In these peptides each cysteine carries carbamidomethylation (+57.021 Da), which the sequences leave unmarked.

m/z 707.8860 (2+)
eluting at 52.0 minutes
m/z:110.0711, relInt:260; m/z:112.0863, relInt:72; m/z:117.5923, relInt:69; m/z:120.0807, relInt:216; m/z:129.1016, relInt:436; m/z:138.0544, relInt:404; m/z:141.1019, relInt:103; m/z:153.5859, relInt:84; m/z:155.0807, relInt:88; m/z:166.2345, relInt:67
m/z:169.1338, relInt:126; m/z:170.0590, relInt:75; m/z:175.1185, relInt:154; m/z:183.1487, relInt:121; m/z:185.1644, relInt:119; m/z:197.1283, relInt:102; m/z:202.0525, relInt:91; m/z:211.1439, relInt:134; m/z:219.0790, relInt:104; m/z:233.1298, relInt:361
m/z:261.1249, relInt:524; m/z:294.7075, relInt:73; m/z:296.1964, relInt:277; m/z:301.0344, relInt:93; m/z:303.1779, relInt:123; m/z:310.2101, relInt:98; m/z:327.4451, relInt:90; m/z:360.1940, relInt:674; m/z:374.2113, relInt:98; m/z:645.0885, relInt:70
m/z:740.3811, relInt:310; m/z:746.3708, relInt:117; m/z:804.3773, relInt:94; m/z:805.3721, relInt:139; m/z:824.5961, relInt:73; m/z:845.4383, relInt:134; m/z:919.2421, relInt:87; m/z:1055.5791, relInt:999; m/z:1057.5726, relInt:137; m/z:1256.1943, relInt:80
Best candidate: M(+15.99)LVPIVVEQTNR (90%)
Mods: oxidation on M1 | Formula: C61H107N17O19S | Calculated monoisotopic mass: 1413.7650 Da | Precursor error: -5.3 ppm | Matched intensity: 47% | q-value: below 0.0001 | Protein match: ATP-dependent Clp protease proteolytic subunit (clpP, A0A0K2G6Z7) | Species: Nitrospira moscoviensis | Precursor neutral mass: 1413.757 Da | Residues the ladder does not order: M1-L2, P4-I5, V7-N11
Ion assignments: 112.0863 = Imm-R-NH3, 175.1185 = y1, 197.1283 = b2-CH4SO, 233.1298 = a2, 261.1249 = b2, 296.1964 = b3-CH4SO, 310.2101 = internal-LVP, 360.1940 = b3, 746.3708 = y6, 845.4383 = y7, 1055.5791 = y9

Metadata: The sample comes from Nitrospira moscoviensis. Experimental condition: run type: fraction series; strain: M-1; genome: NZ_CP011801.1; material: cells; medium: NOB mineral salts medium with nitrite; setting: membrane bioreactor, steady state; extract: soluble protein fraction, high pH reversed-phase fractionated; fraction: high pH fraction 6. For digestion, trypsin was used. Analysis was carried out on Q Exactive.